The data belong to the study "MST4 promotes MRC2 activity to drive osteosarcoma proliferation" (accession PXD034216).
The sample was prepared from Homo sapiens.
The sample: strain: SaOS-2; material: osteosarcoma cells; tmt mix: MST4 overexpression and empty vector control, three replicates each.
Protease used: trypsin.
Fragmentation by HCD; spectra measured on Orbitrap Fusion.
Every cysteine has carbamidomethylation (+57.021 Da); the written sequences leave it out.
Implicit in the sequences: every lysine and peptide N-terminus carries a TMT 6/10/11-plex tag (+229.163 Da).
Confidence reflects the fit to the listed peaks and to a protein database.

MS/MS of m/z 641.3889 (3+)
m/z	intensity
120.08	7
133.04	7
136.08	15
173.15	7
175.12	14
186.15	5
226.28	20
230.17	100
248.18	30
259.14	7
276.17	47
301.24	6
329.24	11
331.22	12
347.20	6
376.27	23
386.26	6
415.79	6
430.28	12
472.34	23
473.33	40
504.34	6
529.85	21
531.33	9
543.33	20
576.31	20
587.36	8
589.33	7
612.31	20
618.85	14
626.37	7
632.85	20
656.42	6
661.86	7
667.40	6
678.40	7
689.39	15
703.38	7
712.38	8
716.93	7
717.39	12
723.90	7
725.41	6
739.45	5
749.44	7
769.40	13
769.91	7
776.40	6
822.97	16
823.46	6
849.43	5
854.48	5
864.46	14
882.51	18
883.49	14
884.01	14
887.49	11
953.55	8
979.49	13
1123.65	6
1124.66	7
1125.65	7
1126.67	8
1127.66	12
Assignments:
376.27 → y1+
473.33 → y2+
415.79 → y3++
472.34 → y4++
529.85 → y5++
587.36 → y6++
331.22 → b1+
430.28 → b2+
531.33 → b3+
678.40 → b4+
749.44 → b5+
864.46 → b6+
979.49 → b7+
725.41 → b9++
120.08 → immonium F
230.17 → intact tag
Potential peptides:
1. TVTFAN(deam)DLKPK (confident, 99%)
Formula: C80[13C]12H151N16[15N]3O24
Calculated mass: 1921.1493 Da
Mass error: -2.3 ppm
Cleavages seen: 10 of 10
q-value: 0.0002
Source protein: Inhibitor of nuclear factor kappa-B kinase-interacting protein (IKBIP, Q70UQ0)
Taxon: Homo sapiens
Precursor neutral mass: 1921.145 Da